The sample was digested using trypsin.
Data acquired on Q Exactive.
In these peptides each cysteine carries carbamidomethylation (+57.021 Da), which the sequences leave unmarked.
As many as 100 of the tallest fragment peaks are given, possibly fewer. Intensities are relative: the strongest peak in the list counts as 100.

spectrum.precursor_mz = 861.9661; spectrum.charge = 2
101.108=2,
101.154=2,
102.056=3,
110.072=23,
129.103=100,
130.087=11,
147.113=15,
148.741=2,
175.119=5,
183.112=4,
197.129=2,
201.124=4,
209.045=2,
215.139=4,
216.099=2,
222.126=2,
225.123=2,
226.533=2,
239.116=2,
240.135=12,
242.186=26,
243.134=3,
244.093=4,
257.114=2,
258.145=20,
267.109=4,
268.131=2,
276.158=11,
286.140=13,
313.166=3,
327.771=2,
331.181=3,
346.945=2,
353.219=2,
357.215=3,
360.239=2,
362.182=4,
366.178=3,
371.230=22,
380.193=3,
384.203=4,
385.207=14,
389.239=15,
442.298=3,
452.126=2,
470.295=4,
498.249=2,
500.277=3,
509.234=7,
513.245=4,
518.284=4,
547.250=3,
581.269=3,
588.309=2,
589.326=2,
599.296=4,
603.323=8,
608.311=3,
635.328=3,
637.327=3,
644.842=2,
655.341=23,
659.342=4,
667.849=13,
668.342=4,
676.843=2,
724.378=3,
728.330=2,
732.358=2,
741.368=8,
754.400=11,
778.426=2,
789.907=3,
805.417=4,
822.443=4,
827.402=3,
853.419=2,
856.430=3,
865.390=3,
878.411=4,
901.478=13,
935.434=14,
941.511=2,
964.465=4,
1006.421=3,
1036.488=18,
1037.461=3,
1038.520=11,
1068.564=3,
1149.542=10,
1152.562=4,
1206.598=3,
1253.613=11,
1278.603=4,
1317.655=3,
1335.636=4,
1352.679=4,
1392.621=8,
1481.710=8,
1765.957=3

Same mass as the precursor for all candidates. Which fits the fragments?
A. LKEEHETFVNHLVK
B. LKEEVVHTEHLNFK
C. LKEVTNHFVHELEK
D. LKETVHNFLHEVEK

C
Tally of matched b and y ions: 10 for A, 9 for B, 23 for C and 14 for D.

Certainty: 99%
Ions assigned: y1-H2O at 129.10; b2 at 242.19; y5 at 655.34; immonium H at 110.07; b3 at 371.23; y2-H2O at 258.15; y1 at 147.11; y3 at 389.24; y7 at 901.48; b11²⁺ at 667.85; y8 at 1038.52; y10 at 1253.61; y1-NH3 at 130.09; y6 at 754.40; y2 at 276.16; y12²⁺ at 741.37; b10²⁺ at 603.32; y12 at 1481.71; int(HELE) at 509.23; b11-NH3²⁺ at 659.34; int(HE) at 267.11; y4 at 518.28; int(FVHE) at 513.25; y9 at 1152.56; int(EL-CO) at 215.14; int(VT-H2O) at 183.11; y11-NH3²⁺ at 668.34; y13²⁺ at 805.42; int(VT) at 201.12; int(HEL-H2O) at 362.18; y11 at 1352.68; b4 at 470.30; b7 at 822.44; int(HFV) at 384.20; b9 at 1068.56; int(VHE) at 366.18; b12²⁺ at 724.38; y4-H2O at 500.28; a4 at 442.30; int(HEL) at 380.19; b11-NH3 at 1317.66; immonium E at 102.06; int(EL) at 243.13; y5-H2O at 637.33; b3-H2O at 353.22; immonium K at 101.11; int(EL-H2O) at 225.12; y11²⁺ at 676.84; y12-H2O²⁺ at 732.36; int(TN) at 216.10